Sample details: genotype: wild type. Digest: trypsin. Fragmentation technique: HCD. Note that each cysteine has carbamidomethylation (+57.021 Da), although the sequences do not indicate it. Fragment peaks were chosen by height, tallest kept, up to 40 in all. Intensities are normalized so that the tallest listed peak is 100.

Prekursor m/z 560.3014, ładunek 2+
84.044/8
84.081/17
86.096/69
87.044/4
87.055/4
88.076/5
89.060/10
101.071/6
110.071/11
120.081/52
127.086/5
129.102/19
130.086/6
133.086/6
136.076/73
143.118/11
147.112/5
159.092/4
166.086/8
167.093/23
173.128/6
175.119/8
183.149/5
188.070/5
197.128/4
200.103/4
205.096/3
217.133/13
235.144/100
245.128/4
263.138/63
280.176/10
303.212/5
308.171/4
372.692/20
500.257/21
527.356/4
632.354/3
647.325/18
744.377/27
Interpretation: VYLPFGNGPR
Confidence in the match: 99%
Not ruled out: none close
Modified residues: none; Elemental formula: C53H78N14O13; Precursor error: +0.9 ppm; Explained intensity: 69%; Backbone bonds with an ion: 5 of 9; Peptide ends: one end was not made by the enzyme
Fragment ions:
84.044/8 = ?
84.081/17 = ?
86.096/69 = immonium L/I
87.044/4 = ?
87.055/4 = immonium N
88.076/5 = ?
89.060/10 = ?
101.071/6 = ?
110.071/11 = ?
120.081/52 = immonium F
127.086/5 = ?
129.102/19 = ?
130.086/6 = ?
133.086/6 = ?
136.076/73 = immonium Y
143.118/11 = ?
147.112/5 = ?
159.092/4 = ?
166.086/8 = ?
167.093/23 = ?
173.128/6 = ?
175.119/8 = y1
183.149/5 = ?
188.070/5 = ?
197.128/4 = ?
200.103/4 = ?
205.096/3 = internal FG
217.133/13 = ?
235.144/100 = a2
245.128/4 = b2-H2O
263.138/63 = b2
280.176/10 = ?
303.212/5 = ?
308.171/4 = ?
372.692/20 = y7++
500.257/21 = y5
527.356/4 = ?
632.354/3 = ?
647.325/18 = y6
744.377/27 = y7